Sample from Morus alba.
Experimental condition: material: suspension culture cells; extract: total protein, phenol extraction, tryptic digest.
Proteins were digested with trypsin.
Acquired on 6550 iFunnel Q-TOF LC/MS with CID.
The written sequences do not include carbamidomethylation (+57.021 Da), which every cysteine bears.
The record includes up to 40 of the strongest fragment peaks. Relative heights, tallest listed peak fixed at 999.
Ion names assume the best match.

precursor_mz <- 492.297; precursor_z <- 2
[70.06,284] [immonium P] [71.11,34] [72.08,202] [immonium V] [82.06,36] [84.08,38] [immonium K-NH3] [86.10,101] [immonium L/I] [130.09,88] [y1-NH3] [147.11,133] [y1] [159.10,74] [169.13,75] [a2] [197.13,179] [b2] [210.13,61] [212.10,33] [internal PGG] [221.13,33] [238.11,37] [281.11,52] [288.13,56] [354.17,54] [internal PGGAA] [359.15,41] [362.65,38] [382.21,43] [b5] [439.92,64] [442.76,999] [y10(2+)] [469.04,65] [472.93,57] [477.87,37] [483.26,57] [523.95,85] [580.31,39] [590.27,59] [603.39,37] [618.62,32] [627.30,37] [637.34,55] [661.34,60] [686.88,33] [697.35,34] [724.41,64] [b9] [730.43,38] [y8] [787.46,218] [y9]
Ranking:
1. VPGGAASALIK	0.98
Mods: none; Molecular formula: C44H78N12O13; Calculated monoisotopic mass: 982.5811 Da; Bonds covered: 6 of 10; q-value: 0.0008; Protein match: Prohibitin (L484_010535, W9R5K3); Location: 11-21; Order not fixed by the main ion series: G4-A5, A6-L9